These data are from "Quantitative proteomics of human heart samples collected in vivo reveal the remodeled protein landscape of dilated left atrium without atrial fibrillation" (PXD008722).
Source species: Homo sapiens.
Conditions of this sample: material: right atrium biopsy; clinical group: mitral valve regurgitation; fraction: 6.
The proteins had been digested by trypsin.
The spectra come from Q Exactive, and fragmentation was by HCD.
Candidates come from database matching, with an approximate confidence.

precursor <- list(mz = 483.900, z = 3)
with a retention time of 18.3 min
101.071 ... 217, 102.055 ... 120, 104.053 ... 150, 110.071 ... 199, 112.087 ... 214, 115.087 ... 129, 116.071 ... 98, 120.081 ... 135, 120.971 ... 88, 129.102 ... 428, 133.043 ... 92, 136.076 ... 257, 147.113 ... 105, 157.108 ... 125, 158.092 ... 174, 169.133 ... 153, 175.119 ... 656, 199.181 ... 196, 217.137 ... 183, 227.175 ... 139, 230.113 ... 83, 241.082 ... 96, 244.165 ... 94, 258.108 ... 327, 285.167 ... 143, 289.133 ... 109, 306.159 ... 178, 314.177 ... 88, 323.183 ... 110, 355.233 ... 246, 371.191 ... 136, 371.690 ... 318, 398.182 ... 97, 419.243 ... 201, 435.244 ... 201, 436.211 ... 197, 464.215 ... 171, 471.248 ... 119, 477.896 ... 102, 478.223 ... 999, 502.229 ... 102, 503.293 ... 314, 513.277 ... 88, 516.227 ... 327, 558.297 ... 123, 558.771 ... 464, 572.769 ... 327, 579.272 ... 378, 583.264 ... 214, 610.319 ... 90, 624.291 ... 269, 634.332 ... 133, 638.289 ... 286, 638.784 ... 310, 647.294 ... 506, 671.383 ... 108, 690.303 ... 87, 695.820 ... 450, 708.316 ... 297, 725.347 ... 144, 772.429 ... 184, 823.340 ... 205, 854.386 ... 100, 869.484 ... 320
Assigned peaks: 175.119 (y1), 306.159 (y2), 419.243 (y3), 579.272 (y4), 708.316 (y5), 823.340 (y6), 583.264 (y8 2+), 647.294 (y9 2+), 285.167 (b2), 471.248 (b3), 314.177 (b4 2+), 371.690 (b5 2+), 436.211 (b6 2+), 516.227 (b7 2+), 572.769 (b8 2+), 638.289 (b9 2+), 157.108 (y1-H2O), 158.092 (y1-NH3), 289.133 (y2-NH3), 690.303 (y5-H2O), 638.784 (y9-NH3 2+), 610.319 (b4-NH3), 725.347 (b5-NH3), 854.386 (b6-NH3), 477.896 (precursor-H2O 3+), 478.223 (precursor-NH3 3+), 101.071 (Q immonium), 102.055 (E immonium), 104.053 (M immonium), 112.087 (R-NH3 immonium), 133.043 (C(cam) immonium)
Ranked matches:
1. RQWRDEC[Carbamidomethyl]LMR: 0.99
Chemical formula: C59H96N22O17S2 | Calculated mass: 1448.6765 Da | Backbone bonds with an ion: 9 of 9 | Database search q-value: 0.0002 | Protein match: Lambda-crystallin homolog (CRYL1, Q9Y2S2) | Protein positions: 299-308 | Order not shown by the fragments: none